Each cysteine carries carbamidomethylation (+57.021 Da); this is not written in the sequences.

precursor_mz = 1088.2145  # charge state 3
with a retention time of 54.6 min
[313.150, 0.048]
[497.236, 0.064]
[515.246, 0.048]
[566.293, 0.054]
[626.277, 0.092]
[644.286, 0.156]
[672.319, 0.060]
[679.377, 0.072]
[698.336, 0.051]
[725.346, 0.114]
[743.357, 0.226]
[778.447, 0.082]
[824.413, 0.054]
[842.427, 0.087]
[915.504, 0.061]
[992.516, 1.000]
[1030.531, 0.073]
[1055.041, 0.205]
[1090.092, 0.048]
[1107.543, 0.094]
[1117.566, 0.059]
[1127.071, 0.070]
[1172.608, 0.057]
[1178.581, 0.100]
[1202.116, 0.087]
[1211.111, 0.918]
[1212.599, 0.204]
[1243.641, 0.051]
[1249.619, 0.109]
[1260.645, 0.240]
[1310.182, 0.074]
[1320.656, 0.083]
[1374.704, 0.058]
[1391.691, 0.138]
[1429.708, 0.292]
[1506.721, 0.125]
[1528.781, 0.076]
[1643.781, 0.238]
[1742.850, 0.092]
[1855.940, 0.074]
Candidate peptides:
1. AADGSLEVVPAGSPGVLVHDAAAADPSQSFALSR (90%)
Elemental formula: C141H224N40O49
Theoretical neutral mass: 3261.6266 Da
Bond coverage: 16 of 33
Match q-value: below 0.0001
Neutral mass: 3261.622 Da
Marked peaks: int PSQ at 313.150, b6-H2O+ at 497.236, b6+ at 515.246, b7-H2O+ at 626.277, b7+ at 644.286, b8-H2O+ at 725.346, b8+ at 743.357, b9-H2O+ at 824.413, b9+ at 842.427, y9+ at 992.516, y21++ at 1055.041, y10+ at 1107.543, y23++ at 1127.071, y11+ at 1178.581, y25-H2O++ at 1202.116, y25++ at 1211.111, y12+ at 1249.619, y26++ at 1260.645, y27++ at 1310.182, y13+ at 1320.656, y28++ at 1374.704, y14+ at 1391.691, y15+ at 1506.721, y16+ at 1643.781, y17+ at 1742.850, y18+ at 1855.940

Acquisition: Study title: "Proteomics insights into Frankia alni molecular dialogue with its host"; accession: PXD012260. Biological source: Frankia alni ACN14a. Experimental condition: strain: ACN14a. Protein digestion was performed with trypsin. The peptides were measured on Q Exactive.